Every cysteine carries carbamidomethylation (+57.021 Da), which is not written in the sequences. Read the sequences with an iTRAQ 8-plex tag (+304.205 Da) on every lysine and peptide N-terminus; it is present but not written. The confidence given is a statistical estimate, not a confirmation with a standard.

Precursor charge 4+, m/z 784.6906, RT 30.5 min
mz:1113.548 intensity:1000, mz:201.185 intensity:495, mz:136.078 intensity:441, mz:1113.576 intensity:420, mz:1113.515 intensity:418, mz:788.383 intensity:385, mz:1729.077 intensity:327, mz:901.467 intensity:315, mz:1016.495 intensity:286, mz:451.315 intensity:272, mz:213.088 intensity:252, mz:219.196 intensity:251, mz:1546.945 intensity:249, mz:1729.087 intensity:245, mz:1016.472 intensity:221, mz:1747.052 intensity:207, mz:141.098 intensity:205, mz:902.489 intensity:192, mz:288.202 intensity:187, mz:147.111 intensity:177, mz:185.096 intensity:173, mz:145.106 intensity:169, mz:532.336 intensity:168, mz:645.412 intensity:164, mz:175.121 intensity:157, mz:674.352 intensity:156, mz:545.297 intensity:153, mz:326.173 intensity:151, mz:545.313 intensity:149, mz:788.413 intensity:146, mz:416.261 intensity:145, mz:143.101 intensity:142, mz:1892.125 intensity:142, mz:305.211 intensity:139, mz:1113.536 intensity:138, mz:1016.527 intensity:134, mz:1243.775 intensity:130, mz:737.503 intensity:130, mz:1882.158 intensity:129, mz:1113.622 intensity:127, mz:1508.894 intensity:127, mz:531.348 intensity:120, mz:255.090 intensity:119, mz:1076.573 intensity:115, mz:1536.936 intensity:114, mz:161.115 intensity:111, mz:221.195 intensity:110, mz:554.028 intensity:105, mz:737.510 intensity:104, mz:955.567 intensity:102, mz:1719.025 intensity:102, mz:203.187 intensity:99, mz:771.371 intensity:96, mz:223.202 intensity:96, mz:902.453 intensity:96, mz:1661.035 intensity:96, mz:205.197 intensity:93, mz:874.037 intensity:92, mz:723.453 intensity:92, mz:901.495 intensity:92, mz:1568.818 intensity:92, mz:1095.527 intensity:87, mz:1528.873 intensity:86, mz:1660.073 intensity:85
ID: KKFETLSYLPDLNEEQLR, probability 0.99
Molecular formula: C121[13C]21H231N34[15N]3O41; Calculated mass: 3134.7744 Da; Mass error: -13.1 ppm; Share of listed intensity explained: 42%; Backbone bonds with an ion: 15 of 17; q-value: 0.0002; Organism: Arachis hypogaea; Residues whose order the peaks leave open: K2-E4
Explained peaks:
136.078  imm. Y
175.121  y(1)
288.202  y(2)
305.211  tag ion
416.261  y(3)
545.297  y(4)
554.028  b(6)+++
674.352  y(5)
723.453  b(4)++
737.510  b(1)
771.371  y(6)-NH3
788.383  y(6)
874.037  b(7)++
901.467  y(7)
955.567  b(8)++
1016.495  y(8)
1095.527  y(9)-H2O
1113.548  y(9)
1546.945  b(5)
1660.073  b(6)
1729.077  b(7)-H2O
1747.052  b(7)
1892.125  b(8)-H2O

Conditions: The sample material stems from Arachis hypogaea. Sample conditions: run type: fraction series; material: shell; extract: high-pH reversed-phase peptide fraction; itraq channels: mixed treatment conditions. Enzyme used for proteolysis: trypsin. Instrument of acquisition: TripleTOF 5600.